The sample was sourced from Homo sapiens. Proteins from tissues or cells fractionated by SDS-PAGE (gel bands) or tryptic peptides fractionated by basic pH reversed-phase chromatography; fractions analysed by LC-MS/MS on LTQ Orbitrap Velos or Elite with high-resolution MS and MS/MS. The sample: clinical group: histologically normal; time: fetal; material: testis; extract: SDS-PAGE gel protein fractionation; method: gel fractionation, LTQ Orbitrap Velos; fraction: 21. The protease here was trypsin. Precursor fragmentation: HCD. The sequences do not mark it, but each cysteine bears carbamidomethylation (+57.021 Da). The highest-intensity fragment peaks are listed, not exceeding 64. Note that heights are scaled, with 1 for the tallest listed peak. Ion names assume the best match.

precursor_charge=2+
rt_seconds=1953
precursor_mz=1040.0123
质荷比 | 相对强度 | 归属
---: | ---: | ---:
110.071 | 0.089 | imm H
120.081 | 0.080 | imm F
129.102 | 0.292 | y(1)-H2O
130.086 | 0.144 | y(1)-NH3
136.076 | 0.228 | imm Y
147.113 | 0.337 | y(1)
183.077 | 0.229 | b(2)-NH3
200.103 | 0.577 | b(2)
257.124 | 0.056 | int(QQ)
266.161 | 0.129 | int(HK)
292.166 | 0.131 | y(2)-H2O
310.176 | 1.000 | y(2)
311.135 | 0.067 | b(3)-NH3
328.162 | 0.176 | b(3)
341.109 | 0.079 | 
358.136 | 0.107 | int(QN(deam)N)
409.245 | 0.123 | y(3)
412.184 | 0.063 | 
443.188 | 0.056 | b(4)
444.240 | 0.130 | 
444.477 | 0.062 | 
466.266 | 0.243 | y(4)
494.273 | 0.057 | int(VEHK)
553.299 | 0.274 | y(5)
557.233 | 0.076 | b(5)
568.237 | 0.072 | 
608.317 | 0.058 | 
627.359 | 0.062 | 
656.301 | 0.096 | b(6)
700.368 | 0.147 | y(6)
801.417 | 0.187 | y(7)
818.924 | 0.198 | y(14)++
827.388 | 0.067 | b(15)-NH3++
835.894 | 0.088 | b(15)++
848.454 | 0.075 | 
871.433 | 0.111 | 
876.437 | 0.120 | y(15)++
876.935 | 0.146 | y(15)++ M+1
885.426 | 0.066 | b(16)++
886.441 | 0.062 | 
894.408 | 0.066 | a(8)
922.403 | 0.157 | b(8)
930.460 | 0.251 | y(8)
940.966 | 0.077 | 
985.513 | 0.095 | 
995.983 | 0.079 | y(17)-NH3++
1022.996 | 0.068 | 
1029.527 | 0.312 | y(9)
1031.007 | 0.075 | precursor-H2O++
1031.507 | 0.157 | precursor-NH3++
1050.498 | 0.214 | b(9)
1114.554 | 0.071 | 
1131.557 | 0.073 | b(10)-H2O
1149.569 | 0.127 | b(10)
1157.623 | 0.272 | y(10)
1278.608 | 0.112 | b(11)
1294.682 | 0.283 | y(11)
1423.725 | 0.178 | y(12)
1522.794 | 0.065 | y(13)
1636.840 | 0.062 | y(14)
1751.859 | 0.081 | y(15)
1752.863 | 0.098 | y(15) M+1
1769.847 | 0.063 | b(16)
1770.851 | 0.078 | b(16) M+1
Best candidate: AQQN(deam)NVEHKVETFSGVYK
Assignment confidence: 0.99
Calculated mass: 2078.0069 Da | Share of listed intensity explained: 89% | Protein: Small ribosomal subunit protein eS7 (RPS7, P62081)